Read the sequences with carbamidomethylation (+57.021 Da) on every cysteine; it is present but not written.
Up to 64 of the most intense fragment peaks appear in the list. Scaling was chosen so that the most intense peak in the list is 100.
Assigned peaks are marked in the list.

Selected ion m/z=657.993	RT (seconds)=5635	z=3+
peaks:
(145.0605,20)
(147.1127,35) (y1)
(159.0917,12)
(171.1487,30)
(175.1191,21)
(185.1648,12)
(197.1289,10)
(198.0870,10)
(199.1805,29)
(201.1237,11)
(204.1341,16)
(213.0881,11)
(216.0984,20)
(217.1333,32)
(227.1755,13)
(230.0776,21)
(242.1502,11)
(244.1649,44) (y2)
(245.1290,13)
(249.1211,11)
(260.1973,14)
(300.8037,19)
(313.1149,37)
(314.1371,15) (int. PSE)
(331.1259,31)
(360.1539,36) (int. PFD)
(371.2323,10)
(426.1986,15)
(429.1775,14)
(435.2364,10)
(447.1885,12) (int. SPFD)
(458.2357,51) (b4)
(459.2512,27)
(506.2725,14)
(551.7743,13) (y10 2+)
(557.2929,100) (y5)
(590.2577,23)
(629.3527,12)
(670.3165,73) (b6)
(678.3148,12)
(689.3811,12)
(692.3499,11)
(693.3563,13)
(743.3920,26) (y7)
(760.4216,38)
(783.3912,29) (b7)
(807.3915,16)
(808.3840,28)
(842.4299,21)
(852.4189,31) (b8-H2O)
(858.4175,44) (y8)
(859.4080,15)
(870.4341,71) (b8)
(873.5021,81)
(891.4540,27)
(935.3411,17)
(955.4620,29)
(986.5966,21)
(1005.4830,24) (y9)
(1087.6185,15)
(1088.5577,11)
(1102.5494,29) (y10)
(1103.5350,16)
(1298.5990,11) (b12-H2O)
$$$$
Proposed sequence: SRVDPDLSPFDSVPSEPK
Certainty: 0.99
Alternatives: none
Modifications: none
Chemical formula: C86H134N22O31
Calculated mass: 1970.9585 Da
Cleavages seen: 10 of 17
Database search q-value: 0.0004
Protein match: Angiopoietin-related protein 3 (Angptl3, F7FHP0)
Taxon: Rattus norvegicus

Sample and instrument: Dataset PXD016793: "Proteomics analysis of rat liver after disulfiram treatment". Organism of origin: Rattus norvegicus. Enzyme used for proteolysis: trypsin. Spectra were recorded on Q Exactive using HCD fragmentation.